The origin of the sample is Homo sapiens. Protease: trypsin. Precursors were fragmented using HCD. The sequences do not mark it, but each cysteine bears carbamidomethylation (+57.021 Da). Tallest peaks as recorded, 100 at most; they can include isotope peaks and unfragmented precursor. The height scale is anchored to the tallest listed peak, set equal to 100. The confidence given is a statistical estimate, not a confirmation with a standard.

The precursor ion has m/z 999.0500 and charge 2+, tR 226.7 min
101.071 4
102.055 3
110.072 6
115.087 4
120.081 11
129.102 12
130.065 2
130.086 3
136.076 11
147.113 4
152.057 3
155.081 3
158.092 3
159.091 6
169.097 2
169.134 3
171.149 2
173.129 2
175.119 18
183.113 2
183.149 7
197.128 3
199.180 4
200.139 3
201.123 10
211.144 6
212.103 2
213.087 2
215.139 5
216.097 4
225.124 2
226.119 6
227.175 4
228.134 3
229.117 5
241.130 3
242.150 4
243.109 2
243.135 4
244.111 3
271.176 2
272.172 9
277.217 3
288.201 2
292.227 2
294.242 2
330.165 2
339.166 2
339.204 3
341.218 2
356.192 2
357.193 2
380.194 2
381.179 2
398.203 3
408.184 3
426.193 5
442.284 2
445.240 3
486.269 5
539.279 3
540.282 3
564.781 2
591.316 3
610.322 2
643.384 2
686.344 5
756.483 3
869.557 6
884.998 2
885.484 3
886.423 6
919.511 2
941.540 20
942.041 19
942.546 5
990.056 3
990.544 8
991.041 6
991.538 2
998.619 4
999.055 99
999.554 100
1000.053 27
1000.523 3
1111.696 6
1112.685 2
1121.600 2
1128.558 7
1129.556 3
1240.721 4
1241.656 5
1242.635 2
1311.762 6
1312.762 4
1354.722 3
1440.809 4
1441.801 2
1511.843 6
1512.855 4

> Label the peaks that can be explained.
y1 (175.12); y2 (288.20); y5 (643.38); y6 (756.48); y7 (869.56); y9 (1111.70); y10 (1240.72); y11 (1311.76); y12 (1440.81); y13 (1511.84); y15++ (885.00); y16++ (941.54); b2 (229.12); b3 (330.17); b4 (486.27); b6 (686.34); b8 (886.42); b10 (1128.56); b10++ (564.78); b11 (1241.66); b12 (1354.72); y1-NH3 (158.09); y2-NH3 (271.18); a2 (201.12); p-H2O++ (990.06); p-NH3++ (990.54); p++ (999.06); int(NLL) (341.22); int(LQN) (356.19); imm. Q (101.07); imm. E (102.06); y16++ isotope (942.04); y16++ 2nd isotope (942.55); p-NH3++ isotope (991.04); p-NH3++ 2nd isotope (991.54); p++ isotope (999.55); p++ 2nd isotope (1000.05); b10 isotope (1129.56); y11 isotope (1312.76); y12 isotope (1441.80); y13 isotope (1512.86)

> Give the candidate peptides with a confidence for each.
DLTRAEAEIELLQNLLR, probability 90%

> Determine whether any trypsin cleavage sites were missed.
1, namely after R4.